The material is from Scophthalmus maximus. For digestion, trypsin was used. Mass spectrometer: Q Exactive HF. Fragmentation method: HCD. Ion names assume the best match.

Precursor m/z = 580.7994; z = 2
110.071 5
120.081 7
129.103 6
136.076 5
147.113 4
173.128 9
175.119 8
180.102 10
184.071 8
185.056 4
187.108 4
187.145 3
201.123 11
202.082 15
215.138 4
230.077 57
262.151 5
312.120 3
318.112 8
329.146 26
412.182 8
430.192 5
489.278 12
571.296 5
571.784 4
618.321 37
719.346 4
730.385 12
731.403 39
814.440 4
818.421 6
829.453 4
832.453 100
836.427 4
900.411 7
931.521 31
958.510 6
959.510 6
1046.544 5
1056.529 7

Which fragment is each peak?
175.119 is y(1) | 262.151 is y(2) | 489.278 is y(4) | 618.321 is y(5) | 731.403 is y(6) | 832.453 is y(7) | 931.521 is y(8) | 1046.544 is y(9) | 230.077 is b(2) | 329.146 is b(3) | 430.192 is b(4) | 814.440 is y(7)-H2O | 312.120 is b(3)-NH3 | 412.182 is b(4)-H2O | 202.082 is a(2) | 173.128 is int(VT-CO) | 187.145 is int(TI-CO) | 201.123 is int(VT) | 215.138 is int(TI)

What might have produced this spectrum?
* NDVTIENLSR [near certain]

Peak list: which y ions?
y1, y2, y4, y5, y6, y7, y8 and y9.